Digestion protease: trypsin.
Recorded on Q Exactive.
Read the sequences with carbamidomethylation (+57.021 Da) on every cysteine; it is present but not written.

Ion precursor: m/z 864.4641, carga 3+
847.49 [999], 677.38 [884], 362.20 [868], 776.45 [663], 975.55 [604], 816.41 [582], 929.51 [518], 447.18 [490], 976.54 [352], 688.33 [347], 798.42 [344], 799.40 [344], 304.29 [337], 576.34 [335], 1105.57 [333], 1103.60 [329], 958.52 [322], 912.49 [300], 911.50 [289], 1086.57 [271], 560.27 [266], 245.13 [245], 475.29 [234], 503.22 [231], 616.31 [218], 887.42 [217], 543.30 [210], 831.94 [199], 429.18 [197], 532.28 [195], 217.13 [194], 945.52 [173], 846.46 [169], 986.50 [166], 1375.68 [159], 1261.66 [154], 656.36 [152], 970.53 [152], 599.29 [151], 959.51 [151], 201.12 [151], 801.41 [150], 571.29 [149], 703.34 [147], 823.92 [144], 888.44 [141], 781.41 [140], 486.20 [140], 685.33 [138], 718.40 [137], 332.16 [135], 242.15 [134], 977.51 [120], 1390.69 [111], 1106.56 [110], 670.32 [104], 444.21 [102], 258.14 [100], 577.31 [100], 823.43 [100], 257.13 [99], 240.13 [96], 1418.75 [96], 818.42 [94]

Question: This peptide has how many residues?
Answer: A total of 24 residues.

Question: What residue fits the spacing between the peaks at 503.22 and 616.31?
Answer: Between the peaks lies a gap of 113.09, matching leucine or isoleucine (L/I), for which the residue mass is 113.08.

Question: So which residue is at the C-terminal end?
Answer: K, that is, lysine.

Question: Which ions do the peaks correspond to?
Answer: 362.20 y3, 475.29 y4, 576.34 y5, 677.38 y6, 776.45 y7, 847.49 y8, 975.55 y9, 1103.60 y10, 1418.75 y13, 831.94 y15++, 503.22 b5, 616.31 b6, 703.34 b7, 929.51 b9, 1375.68 b13, 258.14 y2-NH3, 958.52 y9-NH3, 1086.57 y10-NH3, 543.30 y10-H2O++, 823.43 y15-NH3++, 486.20 b5-NH3, 599.29 b6-NH3, 685.33 b7-H2O, 798.42 b8-H2O, 799.40 b8-NH3, 911.50 b9-H2O, 912.49 b9-NH3, 201.12 IS internal, 217.13 PF-CO internal, 242.15 LQ internal, 245.13 PF internal, 257.13 QQ internal, 332.16 PFS internal, 444.21 SDLQ internal, 447.18 PFSD internal, 560.27 PFSDL internal, 688.33 PFSDLQ internal, 823.92 y15-NH3++ M+1

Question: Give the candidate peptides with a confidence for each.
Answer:
- IGMSNISLLPFSDLQQAVTTISQK - almost certain

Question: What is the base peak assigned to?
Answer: m/z 847.49 is labelled y8, which refers to the last 8 residues (AVTTISQK), charge 1+.